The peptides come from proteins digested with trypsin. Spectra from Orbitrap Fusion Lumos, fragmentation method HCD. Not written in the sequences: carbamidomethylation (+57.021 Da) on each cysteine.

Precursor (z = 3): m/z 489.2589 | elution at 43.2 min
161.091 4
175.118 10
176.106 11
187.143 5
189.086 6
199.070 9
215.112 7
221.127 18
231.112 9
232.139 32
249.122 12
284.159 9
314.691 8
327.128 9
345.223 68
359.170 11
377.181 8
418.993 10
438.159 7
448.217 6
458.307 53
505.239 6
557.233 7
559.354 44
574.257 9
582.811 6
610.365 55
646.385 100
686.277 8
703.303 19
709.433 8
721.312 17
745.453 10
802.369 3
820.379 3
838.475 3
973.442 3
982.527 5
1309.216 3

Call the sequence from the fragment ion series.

Precursor m/z 489.2589, charge 3+, neutral mass 1464.755 Da.

Here is the y series, read from the C-terminus and starting from water plus a proton (19.018):
y1 175.118: +156.100 = R
y2 232.139: +57.021 = G
y3 345.223: +113.084 = L/I
y4 458.307: +113.084 = L/I
y5 559.354: +101.047 = T
y6 646.385: +87.031 = S
y7 745.453: +99.068 = V
What remains between the final y ion and the whole peptide (MH+)? 720.31 = unidentified residues

Beginning at a proton (1.007), read the b ions from the N-terminus:
b2 249.122: +248.115 = a gap that fits F + T (order open)
b3 377.181: +128.059 = Q
b4 448.217: +71.036 = A
b5 505.239: +57.022 = G
b7 721.312: +216.073 = a gap that fits D + T, or E + S (order open)
b8 820.379: +99.067 = V

These steps get as far as {248.115}QAG{216.073}VSTLLGR, leaving the gaps open. Leu and Ile weigh the same, so both are written L.

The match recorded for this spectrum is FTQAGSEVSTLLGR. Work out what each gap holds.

248.115 = FT (calculated 248.116)
216.073 = SE (calculated 216.075)
Calculated mass 1464.757 Da; observed 1464.755 Da.

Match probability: 99%
Labelled peaks: {"161.091": "int ST-28", "175.118": "y1", "189.086": "int ST", "215.112": "y2-17", "221.127": "a2", "231.112": "b2-18", "232.139": "y2", "249.122": "b2", "314.691": "y6-18(2+)", "345.223": "y3", "359.170": "b3-18", "377.181": "b3", "448.217": "b4", "458.307": "y4", "505.239": "b5", "559.354": "y5", "574.257": "b6-18", "646.385": "y6", "703.303": "b7-18", "721.312": "b7", "745.453": "y7", "802.369": "b8-18", "820.379": "b8"}